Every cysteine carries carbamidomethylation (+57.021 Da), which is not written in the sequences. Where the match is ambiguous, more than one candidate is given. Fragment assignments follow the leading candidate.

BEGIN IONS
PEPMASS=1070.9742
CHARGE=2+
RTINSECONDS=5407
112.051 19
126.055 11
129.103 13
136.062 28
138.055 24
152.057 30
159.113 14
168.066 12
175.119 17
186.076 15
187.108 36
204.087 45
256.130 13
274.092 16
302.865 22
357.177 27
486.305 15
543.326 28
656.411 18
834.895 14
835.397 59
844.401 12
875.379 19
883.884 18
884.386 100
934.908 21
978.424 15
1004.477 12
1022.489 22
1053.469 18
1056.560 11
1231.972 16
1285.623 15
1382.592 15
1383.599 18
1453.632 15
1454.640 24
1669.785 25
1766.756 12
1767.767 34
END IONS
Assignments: [(175.119, "y1 +R"), (486.305, "y4 +PLT"), (543.326, "y5 +G"), (656.411, "y6 +L"), (1382.592, "y13"), (1453.632, "y14 +A"), (1766.756, "y17 +PSE"), (883.884, "y17^2"), (187.108, "b2 +SV"), (978.424, "y9-17"), (834.895, "y17-98^2"), (875.379, "y17-17^2"), (256.130, "b3-18"), (357.177, "b4-18"), (159.113, "a2"), (1383.599, "y13+i"), (1454.640, "y14+i")]
Best match: SVSTPSEAGSQDS[Phospho]GDLGPLTR
Certainty: 0.75
Other contenders: SVSTPSEAGS[Phospho]QDSGDLGPLTR (prob. 0.15)
Species: Homo sapiens

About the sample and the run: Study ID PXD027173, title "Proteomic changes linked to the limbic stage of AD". In terms of species, the sample is from Homo sapiens. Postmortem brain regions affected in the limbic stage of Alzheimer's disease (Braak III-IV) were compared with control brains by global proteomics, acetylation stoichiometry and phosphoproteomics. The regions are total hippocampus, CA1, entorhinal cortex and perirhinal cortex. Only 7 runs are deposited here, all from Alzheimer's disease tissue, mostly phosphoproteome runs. The sample: material: brain tissue, entorhinal cortex; clinical group: Alzheimer's disease (Braak stage III-IV); extract: Fe(III)-IMAC phosphopeptide enrichment. Digestion protease: trypsin. Instrument: Q Exactive HF; fragmentation: HCD.